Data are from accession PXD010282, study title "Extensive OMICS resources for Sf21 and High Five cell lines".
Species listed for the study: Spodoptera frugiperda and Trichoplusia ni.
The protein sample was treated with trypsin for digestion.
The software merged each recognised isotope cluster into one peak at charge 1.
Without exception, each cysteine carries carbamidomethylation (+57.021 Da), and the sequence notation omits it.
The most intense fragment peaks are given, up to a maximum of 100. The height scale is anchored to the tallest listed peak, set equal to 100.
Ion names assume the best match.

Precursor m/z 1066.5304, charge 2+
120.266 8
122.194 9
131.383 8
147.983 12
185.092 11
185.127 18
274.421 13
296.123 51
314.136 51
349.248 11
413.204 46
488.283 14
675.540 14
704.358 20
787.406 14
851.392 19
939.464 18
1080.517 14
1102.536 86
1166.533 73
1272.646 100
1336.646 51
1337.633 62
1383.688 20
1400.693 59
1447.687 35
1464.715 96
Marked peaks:
mz,ion
488.28,y4
704.36,y6
851.39,y7
1166.53,y10
1336.65,y12
1464.72,y13
185.13,b2
1102.54,y10-CH4SO
1272.65,y12-CH4SO
1400.69,y13-CH4SO
1447.69,y13-NH3
296.12,PSE-H2O internal
314.14,PSE internal
413.20,PSEV internal
Likeliest peptide: IAAPSEVQGLSDIM(+15.99)SEEIAR
Conf.: fairly confident
Mods: oxidation on M14
Formula: C89H150N24O34S
Mass error: -0.2 ppm
Share of listed intensity explained: 77%
Bond coverage: 7 of 19
Precursor neutral mass: 2131.046 Da
Order not shown by the fragments: I1-A2, A3-V7, G9-L10, S11-I13, S15-E16, E17-R20